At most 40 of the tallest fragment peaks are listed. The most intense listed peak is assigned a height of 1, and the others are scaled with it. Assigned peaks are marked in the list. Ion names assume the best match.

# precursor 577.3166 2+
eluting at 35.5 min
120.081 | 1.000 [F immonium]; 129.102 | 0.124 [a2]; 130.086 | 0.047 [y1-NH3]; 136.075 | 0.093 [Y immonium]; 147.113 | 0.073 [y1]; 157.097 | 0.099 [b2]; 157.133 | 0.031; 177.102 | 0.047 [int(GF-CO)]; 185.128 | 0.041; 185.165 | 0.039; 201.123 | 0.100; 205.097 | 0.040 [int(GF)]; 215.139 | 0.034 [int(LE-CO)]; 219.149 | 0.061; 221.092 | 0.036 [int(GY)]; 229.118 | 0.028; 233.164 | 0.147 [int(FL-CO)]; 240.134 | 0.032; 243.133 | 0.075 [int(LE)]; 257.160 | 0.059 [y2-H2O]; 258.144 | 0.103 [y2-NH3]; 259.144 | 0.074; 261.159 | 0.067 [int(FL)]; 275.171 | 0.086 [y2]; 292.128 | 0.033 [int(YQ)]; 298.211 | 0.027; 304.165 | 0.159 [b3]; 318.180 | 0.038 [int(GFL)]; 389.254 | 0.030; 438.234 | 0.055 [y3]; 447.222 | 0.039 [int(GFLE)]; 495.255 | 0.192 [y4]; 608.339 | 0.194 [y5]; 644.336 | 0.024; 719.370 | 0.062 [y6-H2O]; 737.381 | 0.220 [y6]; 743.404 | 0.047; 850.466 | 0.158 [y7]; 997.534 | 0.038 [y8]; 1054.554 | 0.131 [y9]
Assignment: VGFLEIGYQK - 0.99
Theoretical neutral mass: 1152.6179 Da
Precursor error: +0.6 ppm
Explained intensity: 87%
Cleavages seen: 9 of 9
Protein: Alpha-2-macroglobulin-like protein 1 (A2ML1, A8K2U0)
Position in protein: 1003-1012
Organism: Homo sapiens
Neutral mass: 1152.619 Da
Order not fixed by the main ion series: none

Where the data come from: This one is from Homo sapiens. Urine ultrafiltration separating proteins (retentate, digested) from endogenous peptides (filtrate); each fractionated into pooled fractions (3-5, 6, 7-9); LC-MS/MS on Q Exactive, duplicate injections. The sample: material: urine; clinical group: healthy; extract: protein fraction (ultrafiltration retentate, digested); fraction: fraction 3-5; method: LC-MS/MS, Q Exactive. How were the ions fragmented? By HCD.